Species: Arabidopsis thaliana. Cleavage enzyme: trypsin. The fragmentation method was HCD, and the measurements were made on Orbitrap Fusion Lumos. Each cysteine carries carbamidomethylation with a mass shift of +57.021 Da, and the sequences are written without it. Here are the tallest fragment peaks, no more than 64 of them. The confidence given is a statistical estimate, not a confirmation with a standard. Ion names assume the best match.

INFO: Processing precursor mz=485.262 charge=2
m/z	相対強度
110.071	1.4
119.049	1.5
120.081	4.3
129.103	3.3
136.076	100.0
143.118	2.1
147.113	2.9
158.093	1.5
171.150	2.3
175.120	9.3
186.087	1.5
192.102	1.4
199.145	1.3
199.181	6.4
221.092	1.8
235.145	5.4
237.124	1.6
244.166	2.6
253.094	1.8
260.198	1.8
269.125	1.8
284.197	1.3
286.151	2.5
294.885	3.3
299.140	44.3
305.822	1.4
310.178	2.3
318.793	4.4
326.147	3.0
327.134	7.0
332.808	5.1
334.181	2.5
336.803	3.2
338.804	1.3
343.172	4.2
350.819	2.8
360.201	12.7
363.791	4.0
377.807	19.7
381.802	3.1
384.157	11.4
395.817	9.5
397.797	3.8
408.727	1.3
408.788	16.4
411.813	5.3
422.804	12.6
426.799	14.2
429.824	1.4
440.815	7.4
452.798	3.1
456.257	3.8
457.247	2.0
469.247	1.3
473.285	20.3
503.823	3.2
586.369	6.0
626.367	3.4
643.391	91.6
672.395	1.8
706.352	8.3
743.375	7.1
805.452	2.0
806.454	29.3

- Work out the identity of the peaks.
  - y1 +R, 175.120
- y3 +GQ, 360.201
- y4 +L, 473.285
- y5 +L, 586.369
- y6 +G, 643.391
- y7 +Y, 806.454
- b2 +YY, 327.134
- b3 +G, 384.157
- y1-NH3, 158.093
- y2-NH3, 286.151
- y3-NH3, 343.172
- y4-NH3, 456.257
- y6-NH3, 626.367
- a2, 299.140
- internal-GQ, 186.087
- internal-YG, 221.092
- internal-GLL, 284.197
- Y immonium, 136.076

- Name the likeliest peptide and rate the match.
  #1 YYGLLGQR (very high, 99%)

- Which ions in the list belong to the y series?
  y1, y3, y4, y5, y6 and y7.